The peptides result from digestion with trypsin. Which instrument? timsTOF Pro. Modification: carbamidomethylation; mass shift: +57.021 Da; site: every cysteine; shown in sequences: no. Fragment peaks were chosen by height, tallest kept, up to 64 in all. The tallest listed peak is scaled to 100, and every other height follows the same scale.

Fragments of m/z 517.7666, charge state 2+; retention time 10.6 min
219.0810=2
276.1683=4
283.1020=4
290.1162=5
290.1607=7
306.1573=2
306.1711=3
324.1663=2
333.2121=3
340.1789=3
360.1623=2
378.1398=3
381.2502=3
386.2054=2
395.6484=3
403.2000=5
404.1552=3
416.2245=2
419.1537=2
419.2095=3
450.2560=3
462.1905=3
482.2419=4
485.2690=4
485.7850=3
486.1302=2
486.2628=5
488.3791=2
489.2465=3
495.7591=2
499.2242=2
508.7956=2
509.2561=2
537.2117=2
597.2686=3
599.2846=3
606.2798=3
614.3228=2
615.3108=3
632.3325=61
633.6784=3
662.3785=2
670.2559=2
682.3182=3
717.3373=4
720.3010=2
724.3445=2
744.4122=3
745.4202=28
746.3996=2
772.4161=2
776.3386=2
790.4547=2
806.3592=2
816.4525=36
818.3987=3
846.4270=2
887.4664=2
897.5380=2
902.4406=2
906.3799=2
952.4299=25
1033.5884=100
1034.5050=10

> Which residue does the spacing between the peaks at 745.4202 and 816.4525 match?
Gap of 71.0323 observed, consistent with residue mass 71.0371 for alanine (A).

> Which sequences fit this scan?
AM[Oxidation]AILTENR, probability 0.98

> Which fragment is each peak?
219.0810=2 [b2]
276.1683=4 [?]
283.1020=4 [?]
290.1162=5 [b3]
290.1607=7 [?]
306.1573=2 [?]
306.1711=3 [?]
324.1663=2 [?]
333.2121=3 [?]
340.1789=3 [?]
360.1623=2 [?]
378.1398=3 [?]
381.2502=3 [?]
386.2054=2 [?]
395.6484=3 [?]
403.2000=5 [b4]
404.1552=3 [?]
416.2245=2 [?]
419.1537=2 [?]
419.2095=3 [?]
450.2560=3 [?]
462.1905=3 [?]
482.2419=4 [y8++]
485.2690=4 [?]
485.7850=3 [?]
486.1302=2 [?]
486.2628=5 [?]
488.3791=2 [?]
489.2465=3 [?]
495.7591=2 [?]
499.2242=2 [?]
508.7956=2 [?]
509.2561=2 [p-NH3++]
537.2117=2 [?]
597.2686=3 [?]
599.2846=3 [?]
606.2798=3 [?]
614.3228=2 [y5-H2O]
615.3108=3 [y5-NH3]
632.3325=61 [y5]
633.6784=3 [?]
662.3785=2 [?]
670.2559=2 [?]
682.3182=3 [?]
717.3373=4 [?]
720.3010=2 [?]
724.3445=2 [?]
744.4122=3 [?]
745.4202=28 [y6]
746.3996=2 [?]
772.4161=2 [?]
776.3386=2 [?]
790.4547=2 [?]
806.3592=2 [?]
816.4525=36 [y7]
818.3987=3 [?]
846.4270=2 [?]
887.4664=2 [?]
897.5380=2 [?]
902.4406=2 [?]
906.3799=2 [?]
952.4299=25 [?]
1033.5884=100 [?]
1034.5050=10 [?]

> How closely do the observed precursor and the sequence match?
-3.8 ppm, based on a calculated m/z of 517.7686.

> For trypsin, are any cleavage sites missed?
No site was missed.